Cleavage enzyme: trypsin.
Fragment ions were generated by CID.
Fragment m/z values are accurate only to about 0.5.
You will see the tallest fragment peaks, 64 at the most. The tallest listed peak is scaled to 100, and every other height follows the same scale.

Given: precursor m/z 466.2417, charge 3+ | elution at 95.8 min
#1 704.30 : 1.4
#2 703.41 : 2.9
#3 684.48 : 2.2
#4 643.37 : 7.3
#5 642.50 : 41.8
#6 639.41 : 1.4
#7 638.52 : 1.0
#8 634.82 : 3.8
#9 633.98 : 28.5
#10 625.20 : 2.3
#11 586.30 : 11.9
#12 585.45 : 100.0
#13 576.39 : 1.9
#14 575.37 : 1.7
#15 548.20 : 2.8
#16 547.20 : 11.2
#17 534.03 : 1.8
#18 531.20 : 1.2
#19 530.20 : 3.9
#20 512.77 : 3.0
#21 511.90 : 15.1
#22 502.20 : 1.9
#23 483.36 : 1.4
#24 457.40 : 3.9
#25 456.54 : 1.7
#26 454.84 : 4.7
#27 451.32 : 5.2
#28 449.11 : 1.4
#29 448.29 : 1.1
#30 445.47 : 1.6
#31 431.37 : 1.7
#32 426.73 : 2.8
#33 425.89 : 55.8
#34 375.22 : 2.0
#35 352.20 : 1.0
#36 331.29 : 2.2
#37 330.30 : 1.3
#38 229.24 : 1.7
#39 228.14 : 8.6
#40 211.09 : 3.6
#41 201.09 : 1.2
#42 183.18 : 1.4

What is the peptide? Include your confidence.
LNFGDFKEDLAK (prob. 0.99)

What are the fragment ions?
y3+ +LAK (331.29); y6+ +KED (703.41); y7++ +F (425.89); y9++ +GD (511.90); y10++ +F (585.45); y11++ +N (642.50); b2+ +LN (228.14); b3+ +F (375.22); b5+ +GD (547.20); b2-NH3+ (211.09); b5-NH3+ (530.20); b5-NH3+ isotope (531.20); b5+ isotope (548.20); y6+ isotope (704.30)

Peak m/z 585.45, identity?
The ion y10++ gives the peak at m/z 585.45; it corresponds to the last 10 residues (FGDFKEDLAK), charge 2+.

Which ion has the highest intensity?
m/z 585.45 is due to y10++, that is, the last 10 residues (FGDFKEDLAK), charge 2+.

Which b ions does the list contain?
b2, b3 and b5.

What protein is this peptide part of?
Mitochondrial dicarboxylate carrier (A0A8W8LGV1), residues 280 to 291 (other genes whose proteins hold it: 2).